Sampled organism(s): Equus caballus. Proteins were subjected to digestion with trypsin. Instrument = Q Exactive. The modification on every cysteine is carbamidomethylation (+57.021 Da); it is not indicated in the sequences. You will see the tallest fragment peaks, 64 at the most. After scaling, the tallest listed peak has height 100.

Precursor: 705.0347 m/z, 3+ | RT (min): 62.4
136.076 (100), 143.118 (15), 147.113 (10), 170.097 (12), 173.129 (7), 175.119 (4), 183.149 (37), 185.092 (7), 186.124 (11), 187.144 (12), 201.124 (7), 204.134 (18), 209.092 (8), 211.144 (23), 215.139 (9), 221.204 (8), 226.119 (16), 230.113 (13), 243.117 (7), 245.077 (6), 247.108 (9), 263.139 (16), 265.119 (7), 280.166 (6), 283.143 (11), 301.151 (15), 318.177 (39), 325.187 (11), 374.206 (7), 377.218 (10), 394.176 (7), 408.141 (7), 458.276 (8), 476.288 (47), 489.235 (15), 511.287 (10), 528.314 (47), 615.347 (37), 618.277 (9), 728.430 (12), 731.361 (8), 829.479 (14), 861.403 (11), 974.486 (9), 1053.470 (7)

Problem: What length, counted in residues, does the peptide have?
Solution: 18 amino acid residues.

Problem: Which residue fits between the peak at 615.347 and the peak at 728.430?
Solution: Spacing 113.083 -> leucine or isoleucine (L/I), residue mass 113.084.

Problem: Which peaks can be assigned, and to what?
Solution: y1 +K = 147.11 | y2 +G = 204.13 | y3 +N = 318.18 | y5 +PI = 528.31 | y6 +S = 615.35 | y7 +L = 728.43 | y8 +T = 829.48 | b7 = 861.40 | b8 +L = 974.49 | y2-H2O = 186.12 | y3-NH3 = 301.15 | y5-NH3 = 511.29 | b2-H2O = 226.12 | int LS-CO = 173.13 | int PI-CO = 183.15 | int SP = 185.09 | int TL-CO = 187.14 | int LS = 201.12 | int PI = 211.14 | int TL = 215.14 | int DE = 245.08 | int YT-H2O = 247.11 | int YT = 265.12 | int PIN = 325.19 | int PIY = 374.21 | int YDE = 408.14 | int PIYD = 489.24 | int PIYDE = 618.28 | int PIYDEL = 731.36 | imm(Y) = 136.08

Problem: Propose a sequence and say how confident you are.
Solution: DKPIYDELFYTLSPINGK 0.99

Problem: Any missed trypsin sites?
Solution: Missed sites: 0.

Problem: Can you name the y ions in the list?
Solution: y1, y2, y3, y5, y6, y7 and y8.

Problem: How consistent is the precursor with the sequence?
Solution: The computed m/z is 705.0333; the error is therefore +2.1 ppm.